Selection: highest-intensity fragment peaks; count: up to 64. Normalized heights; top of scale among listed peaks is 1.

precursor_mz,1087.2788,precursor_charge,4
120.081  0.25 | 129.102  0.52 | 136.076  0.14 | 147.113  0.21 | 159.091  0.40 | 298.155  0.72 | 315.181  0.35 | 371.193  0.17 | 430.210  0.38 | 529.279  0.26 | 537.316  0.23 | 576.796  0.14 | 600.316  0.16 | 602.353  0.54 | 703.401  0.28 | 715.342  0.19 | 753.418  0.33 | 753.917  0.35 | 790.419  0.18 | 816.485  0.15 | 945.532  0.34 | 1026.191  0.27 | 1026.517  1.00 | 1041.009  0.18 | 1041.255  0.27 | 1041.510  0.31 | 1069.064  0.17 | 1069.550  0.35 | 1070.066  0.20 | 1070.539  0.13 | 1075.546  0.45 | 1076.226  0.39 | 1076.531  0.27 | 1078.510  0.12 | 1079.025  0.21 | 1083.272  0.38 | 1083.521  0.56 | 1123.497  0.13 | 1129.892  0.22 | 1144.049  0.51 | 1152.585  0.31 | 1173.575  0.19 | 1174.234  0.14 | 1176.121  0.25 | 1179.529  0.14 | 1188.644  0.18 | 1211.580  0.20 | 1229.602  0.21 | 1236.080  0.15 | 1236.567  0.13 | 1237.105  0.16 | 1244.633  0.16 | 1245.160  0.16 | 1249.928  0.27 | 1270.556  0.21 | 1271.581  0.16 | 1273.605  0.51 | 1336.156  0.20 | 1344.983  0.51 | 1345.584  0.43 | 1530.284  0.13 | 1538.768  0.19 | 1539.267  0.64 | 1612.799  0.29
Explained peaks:
y1 +K 147.113
y6 602.353
y7 +T 703.401
y8 +L 816.485
y9 +E 945.532
y10²⁺ +K 537.316
y11 +D 1188.644
y14²⁺ +GFL 753.418
y19²⁺ 1069.064
y27²⁺ 1538.768
y27³⁺ 1026.191
b2 +WK 315.181
b3 +D 430.210
b4 +V 529.279
b5 +A 600.316
b6 +D 715.342
b9 +NMY 1123.497
b10 +F 1270.556
y1-H2O 129.102
b2-NH3 298.155
immonium F 120.081
immonium Y 136.076
immonium W 159.091
y14²⁺ iso1 753.917
y27²⁺ iso1 1539.267
ID: WKDVADNMYFPFSEEHNVFLQQDGFLDKELTPASSLK
Chance of being right: 90%
Modifications: none; Calculated mass: 4345.0678 Da; Source protein: Kojibiose phosphorylase (Celly_2425, F0RHH6); Position in protein: 543-579; Residues whose order the peaks leave open: W1-K2, N7-Y9, P11-V18, F19-D23, G24-L26, P32-L36

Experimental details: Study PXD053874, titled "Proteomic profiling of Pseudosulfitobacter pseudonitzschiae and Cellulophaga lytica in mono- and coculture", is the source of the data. The study's record names Cellulophaga lytica and Pseudosulfitobacter pseudonitzschiae. Recorded for this sample: material: cells from agar colonies; medium: RMAR agar (1.2% agar). Cleaved with trypsin. Which instrument and fragmentation? Orbitrap Exploris 480 and HCD.